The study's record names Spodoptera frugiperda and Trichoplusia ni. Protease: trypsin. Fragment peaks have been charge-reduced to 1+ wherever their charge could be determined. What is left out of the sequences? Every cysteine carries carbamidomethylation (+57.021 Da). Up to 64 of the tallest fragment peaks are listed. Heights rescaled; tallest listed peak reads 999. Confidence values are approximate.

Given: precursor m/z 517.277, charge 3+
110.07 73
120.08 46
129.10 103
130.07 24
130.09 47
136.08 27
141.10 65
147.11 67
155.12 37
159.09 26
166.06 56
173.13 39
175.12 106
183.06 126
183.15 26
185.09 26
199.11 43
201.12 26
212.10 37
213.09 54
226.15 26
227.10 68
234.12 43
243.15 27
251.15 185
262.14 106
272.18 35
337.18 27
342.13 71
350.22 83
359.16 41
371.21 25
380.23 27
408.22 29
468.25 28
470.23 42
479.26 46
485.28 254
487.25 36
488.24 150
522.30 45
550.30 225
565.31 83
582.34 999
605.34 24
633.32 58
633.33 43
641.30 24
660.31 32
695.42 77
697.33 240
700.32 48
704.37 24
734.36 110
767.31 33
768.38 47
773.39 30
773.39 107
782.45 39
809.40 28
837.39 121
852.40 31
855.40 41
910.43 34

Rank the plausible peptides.
1. IHVEAM[Oxidation]ASLPPNVR (0.99)

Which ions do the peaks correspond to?
175.12 = y1; 485.28 = y4; 243.15 = y4^2+; 582.34 = y5; 695.42 = y6; 782.45 = y7; 251.15 = b2; 350.22 = b3; 479.26 = b4; 550.30 = b5; 697.33 = b6; 768.38 = b7; 855.40 = b8; 371.21 = y3-NH3; 468.25 = y4-NH3; 565.31 = y5-NH3; 633.33 = b6-CH4SO; 704.37 = b7-CH4SO; 837.39 = b8-H2O; 522.30 = a5; 173.13 = int SL-CO; 201.12 = int SL; 212.10 = int PN; 408.22 = int PPNV; 110.07 = Imm-H